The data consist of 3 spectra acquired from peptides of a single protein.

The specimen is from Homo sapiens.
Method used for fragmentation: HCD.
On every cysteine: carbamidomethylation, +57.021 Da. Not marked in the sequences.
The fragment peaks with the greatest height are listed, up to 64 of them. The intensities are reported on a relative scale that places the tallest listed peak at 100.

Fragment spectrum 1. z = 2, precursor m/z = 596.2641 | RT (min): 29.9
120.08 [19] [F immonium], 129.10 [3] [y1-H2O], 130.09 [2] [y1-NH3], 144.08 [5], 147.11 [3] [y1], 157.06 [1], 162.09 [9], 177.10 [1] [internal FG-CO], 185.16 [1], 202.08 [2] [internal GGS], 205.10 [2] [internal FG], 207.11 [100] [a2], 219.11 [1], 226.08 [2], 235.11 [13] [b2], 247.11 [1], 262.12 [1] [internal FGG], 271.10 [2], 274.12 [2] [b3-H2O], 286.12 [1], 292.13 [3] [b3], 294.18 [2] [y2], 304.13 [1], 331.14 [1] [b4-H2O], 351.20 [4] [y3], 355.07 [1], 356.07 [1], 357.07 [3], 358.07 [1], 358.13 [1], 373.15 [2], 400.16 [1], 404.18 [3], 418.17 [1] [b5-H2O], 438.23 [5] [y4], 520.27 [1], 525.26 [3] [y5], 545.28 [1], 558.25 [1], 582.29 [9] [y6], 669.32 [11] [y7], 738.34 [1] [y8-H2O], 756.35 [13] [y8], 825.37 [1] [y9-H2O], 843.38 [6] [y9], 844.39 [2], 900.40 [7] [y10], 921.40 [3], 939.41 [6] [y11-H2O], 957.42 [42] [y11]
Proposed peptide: SFGGSSSGSSGFK - 99%

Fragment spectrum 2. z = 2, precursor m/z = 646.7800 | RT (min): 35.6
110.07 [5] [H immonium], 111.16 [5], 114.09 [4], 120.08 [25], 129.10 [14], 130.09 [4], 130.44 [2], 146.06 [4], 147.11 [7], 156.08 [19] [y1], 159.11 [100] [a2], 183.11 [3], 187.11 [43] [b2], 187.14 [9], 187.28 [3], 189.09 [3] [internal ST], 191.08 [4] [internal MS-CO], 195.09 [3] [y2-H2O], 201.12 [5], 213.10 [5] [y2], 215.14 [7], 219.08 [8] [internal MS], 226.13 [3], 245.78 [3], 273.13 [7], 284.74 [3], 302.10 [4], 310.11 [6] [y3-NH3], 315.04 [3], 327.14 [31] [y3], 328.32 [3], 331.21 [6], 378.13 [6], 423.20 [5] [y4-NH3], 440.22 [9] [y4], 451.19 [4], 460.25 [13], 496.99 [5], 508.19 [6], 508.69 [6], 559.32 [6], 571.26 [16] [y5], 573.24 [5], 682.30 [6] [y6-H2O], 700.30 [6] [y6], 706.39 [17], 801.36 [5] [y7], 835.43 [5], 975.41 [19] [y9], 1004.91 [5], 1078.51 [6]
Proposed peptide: SVMSSTEMINGH - 99%

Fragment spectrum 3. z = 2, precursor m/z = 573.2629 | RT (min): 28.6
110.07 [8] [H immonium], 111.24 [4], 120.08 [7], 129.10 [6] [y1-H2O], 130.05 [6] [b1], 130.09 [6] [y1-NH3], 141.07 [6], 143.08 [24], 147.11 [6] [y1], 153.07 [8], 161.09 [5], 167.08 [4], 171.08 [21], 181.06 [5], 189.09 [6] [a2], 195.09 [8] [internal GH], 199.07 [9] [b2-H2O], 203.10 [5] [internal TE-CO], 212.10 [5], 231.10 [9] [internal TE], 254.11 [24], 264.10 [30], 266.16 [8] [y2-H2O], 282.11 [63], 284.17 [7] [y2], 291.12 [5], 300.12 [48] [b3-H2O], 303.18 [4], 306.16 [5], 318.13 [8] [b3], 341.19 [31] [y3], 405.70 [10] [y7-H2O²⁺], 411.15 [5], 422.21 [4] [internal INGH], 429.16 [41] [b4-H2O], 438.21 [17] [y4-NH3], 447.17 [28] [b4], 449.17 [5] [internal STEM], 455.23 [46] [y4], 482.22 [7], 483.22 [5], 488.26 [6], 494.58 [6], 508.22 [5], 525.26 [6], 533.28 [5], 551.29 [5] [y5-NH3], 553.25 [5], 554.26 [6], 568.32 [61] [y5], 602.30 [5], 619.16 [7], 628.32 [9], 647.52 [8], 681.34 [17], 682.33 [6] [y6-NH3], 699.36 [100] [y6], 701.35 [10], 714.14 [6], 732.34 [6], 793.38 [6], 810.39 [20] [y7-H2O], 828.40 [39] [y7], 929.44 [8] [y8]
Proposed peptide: (+42.01)-SSTEMINGHK - 99%

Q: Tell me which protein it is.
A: DnaJ homolog subfamily B member 8 (DNAJB8, Q8NHS0).

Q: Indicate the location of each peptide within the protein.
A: SFGGSSSGSSGFK (168-180), SVMSSTEMINGH (181-192), SSTEMINGHK (184-193).

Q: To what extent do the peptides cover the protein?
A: The peptides include 26 of the 232 residues of the protein (11%).